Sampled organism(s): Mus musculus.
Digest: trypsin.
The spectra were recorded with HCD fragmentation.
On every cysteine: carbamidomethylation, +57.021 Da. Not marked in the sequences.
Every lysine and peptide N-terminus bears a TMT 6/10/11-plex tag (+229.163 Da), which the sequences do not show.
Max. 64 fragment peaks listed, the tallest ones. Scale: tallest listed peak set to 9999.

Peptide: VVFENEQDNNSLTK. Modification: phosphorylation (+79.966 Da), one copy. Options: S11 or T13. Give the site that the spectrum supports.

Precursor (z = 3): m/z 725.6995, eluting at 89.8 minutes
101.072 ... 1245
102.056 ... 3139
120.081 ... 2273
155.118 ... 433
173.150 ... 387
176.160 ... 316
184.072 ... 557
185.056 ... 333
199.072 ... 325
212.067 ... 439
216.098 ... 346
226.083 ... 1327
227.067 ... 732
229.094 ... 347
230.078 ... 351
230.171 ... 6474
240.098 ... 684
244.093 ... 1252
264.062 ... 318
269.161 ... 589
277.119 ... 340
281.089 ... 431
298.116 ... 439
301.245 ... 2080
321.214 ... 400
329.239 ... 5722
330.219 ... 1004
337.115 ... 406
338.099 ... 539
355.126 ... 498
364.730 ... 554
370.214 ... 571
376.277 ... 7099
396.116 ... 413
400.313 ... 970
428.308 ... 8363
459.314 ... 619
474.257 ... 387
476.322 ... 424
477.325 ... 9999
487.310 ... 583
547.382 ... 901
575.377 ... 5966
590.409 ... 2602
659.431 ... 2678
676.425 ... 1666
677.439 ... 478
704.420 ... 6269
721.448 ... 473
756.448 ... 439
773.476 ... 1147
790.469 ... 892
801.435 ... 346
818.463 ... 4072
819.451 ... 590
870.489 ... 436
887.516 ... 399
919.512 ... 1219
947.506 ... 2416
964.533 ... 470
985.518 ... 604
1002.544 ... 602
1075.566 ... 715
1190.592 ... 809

The peptide is VVFENEQDNNS(ph)LTK, with the modification on S11. Placement on S11 fits y2 at 477.325 and y3 at 590.409; placement on T13 does not.

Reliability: 99%
Matched peaks: y1 = 376.277, y2 = 477.325, y3 = 590.409, b1 = 329.239, b2 = 428.308, b3 = 575.377, b4 = 704.420, b5 = 818.463, b6 = 947.506, b7 = 1075.566, b8 = 1190.592, y2-H2O = 459.314, y4-H3PO4 = 659.431, y4-H3PO4(2+) = 330.219, y5-H3PO4 = 773.476, y6-H3PO4 = 887.516, y7-H3PO4 = 1002.544, b5-NH3 = 801.435, a1 = 301.245, a2 = 400.313, a3 = 547.382, a4 = 676.425, a5 = 790.469, a6 = 919.512, int. EN-CO = 216.098, int. EN-H2O = 226.083, int. NN = 229.094, int. DN = 230.078, int. EN = 244.093, int. FE = 277.119, int. S(ph)L = 281.089, immonium Q = 101.072, immonium E = 102.056, immonium F = 120.081, tag ion = 230.171